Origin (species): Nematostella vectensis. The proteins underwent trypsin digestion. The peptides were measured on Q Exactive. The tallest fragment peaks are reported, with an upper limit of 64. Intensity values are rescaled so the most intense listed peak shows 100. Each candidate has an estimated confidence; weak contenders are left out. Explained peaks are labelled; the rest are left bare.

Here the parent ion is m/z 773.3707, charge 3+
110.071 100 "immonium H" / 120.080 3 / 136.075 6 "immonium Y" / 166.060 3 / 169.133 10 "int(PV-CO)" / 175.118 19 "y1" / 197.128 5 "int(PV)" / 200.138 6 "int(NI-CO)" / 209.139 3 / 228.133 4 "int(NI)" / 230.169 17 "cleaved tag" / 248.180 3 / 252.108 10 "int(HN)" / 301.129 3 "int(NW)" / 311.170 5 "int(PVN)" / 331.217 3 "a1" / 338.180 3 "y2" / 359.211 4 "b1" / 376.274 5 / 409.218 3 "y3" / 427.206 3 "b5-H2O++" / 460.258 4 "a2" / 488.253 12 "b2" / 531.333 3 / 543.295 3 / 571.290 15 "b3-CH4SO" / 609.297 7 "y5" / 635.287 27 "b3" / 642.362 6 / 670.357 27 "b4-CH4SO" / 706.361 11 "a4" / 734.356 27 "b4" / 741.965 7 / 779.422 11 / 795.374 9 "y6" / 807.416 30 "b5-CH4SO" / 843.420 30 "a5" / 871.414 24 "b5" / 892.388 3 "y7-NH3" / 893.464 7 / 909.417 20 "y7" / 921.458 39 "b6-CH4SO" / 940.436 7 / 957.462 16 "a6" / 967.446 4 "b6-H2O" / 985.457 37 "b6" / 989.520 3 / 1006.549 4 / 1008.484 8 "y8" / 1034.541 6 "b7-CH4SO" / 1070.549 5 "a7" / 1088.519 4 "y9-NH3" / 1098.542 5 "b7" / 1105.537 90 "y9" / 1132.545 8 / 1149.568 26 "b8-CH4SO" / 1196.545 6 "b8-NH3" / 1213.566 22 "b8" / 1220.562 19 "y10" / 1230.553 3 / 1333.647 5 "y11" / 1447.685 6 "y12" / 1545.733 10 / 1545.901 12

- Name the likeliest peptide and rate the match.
  [TMT6plex]-EEM[Oxidation]VHNIDPVNWEAAYR (confident, 99%)

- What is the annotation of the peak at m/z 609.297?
  m/z 609.297 corresponds to y5, i.e. the last 5 residues (EAAYR), charge 1+.

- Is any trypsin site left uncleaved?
  No site was missed.